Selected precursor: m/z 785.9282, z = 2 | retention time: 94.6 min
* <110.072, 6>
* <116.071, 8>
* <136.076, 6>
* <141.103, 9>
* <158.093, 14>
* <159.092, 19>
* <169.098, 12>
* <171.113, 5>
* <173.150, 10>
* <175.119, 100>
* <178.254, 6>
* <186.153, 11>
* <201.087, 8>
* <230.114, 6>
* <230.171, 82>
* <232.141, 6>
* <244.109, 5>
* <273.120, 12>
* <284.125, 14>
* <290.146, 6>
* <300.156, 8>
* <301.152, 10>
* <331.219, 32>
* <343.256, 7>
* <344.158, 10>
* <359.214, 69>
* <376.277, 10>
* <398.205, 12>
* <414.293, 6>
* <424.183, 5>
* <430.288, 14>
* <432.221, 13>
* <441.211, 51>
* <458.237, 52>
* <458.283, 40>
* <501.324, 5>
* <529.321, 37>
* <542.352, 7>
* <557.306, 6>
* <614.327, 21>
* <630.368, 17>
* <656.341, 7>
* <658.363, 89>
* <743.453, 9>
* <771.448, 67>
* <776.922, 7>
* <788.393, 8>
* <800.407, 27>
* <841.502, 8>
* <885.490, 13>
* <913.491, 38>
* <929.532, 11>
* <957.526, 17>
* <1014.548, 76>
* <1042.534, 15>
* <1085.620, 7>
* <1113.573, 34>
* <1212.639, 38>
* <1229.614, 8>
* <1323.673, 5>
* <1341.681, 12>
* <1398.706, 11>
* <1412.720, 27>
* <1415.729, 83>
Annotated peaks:
175.119  y(1)
658.363  b(4)
230.171  tag ion
1014.548  b(7)
359.214  b(1)
771.448  b(5)
458.237  y(4)
441.211  y(4)-NH3
458.283  b(2)
1212.639  y(11)
913.491  y(8)
529.321  b(3)
1113.573  y(10)
331.219  a(1)
800.407  y(7)
614.327  y(6)
159.092  W immonium
630.368  a(4)
957.526  b(6)
1042.534  y(9)
158.093  y(1)-NH3
430.288  a(2)
284.125  int PAD
169.098  int PA
273.120  y(2)-NH3
929.532  a(6)
344.158  y(3)-NH3
141.103  int PA-CO
743.453  a(5)
201.087  int AE
300.156  int VAE
776.922  prec-H2O++
290.146  y(2)
557.306  y(5)
171.113  int VA
501.324  a(3)
244.109  int WG
Leading candidate: [TMT6plex]-EVAELWGVPADR
P(correct): 99%
PTMs: a TMT 6/10/11-plex tag on the N-terminus
Molecular formula: C68[13C]4H112N17[15N]O21
Theoretical neutral mass: 1569.8354 Da
Error: +4.1 ppm
Matched intensity: 77%
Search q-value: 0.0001
Protein's organism: Desulfitobacterium hafniense
Observed mass: 1569.842 Da

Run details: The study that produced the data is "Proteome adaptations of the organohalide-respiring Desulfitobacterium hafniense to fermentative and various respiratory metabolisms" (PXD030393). The sample was sourced from Desulfitobacterium hafniense DCB-2. The protease used was trypsin. Precursors were fragmented using HCD; instrument: Orbitrap Fusion Lumos.